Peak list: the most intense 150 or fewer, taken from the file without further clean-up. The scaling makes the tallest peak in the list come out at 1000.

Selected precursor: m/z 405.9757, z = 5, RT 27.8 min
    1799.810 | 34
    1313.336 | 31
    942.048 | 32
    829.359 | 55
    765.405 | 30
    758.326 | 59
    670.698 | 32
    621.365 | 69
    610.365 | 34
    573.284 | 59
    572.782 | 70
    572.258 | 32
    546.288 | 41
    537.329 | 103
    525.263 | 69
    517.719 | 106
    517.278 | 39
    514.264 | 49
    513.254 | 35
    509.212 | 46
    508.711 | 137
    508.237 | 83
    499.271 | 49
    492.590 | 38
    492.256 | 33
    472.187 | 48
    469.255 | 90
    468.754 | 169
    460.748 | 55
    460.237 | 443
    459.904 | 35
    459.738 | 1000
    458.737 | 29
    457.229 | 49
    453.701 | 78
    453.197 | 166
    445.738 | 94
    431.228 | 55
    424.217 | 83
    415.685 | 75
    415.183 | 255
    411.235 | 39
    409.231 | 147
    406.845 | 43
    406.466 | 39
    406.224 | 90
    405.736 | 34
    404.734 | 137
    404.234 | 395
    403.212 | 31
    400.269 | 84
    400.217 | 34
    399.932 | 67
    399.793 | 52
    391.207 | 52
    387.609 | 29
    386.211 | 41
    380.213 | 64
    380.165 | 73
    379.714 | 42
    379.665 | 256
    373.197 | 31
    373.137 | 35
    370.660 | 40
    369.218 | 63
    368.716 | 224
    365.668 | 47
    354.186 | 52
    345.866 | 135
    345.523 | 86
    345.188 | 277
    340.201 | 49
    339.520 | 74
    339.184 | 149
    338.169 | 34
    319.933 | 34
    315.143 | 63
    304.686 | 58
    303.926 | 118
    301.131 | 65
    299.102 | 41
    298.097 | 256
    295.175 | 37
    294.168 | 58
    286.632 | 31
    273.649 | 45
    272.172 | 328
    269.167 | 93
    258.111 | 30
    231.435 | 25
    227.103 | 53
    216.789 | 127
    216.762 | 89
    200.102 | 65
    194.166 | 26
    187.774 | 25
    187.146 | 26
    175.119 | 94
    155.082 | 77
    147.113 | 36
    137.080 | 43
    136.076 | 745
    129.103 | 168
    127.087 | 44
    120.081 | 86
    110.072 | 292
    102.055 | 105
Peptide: RHYN(deam)GEAYEDDEHHPR
Est. probability: 99%
Matched intensity: 33% | Backbone bonds with an ion: 13 of 15 | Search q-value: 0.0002
Interpreted peaks: 102.055 E immonium, 110.072 H immonium, 136.076 Y immonium, 137.080 Y immonium 13C, 175.119 y1, 258.111 int. GEA, 272.172 y2, 273.649 y4 2+, 286.632 b4 2+, 294.168 b2, 315.143 b5 2+, 338.169 y5 2+, 370.660 b6-H2O 2+, 373.137 int. N(deam)GEA, 379.665 b6 2+, 380.165 b6 2+ 13C, 409.231 y3, 415.183 b7 2+, 415.685 b7 2+ 13C, 453.197 y7 2+, 453.701 y7 2+ 13C, 457.229 b3, 508.711 y8-H2O 2+, 509.212 y8-H2O 2+ 13C, 517.719 y8 2+, 546.288 y4, 572.258 b4, 758.326 b6, 829.359 b7

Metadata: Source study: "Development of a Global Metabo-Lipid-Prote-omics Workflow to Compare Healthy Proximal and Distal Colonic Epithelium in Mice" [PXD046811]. Organism(s): Mus musculus. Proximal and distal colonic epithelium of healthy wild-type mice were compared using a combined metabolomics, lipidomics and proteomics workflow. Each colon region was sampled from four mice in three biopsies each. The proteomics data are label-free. Sample details: genotype: wild type; health: healthy. Proteins were proteolysed with trypsin. Fragment spectra were generated by HCD and measured on Q Exactive HF-X.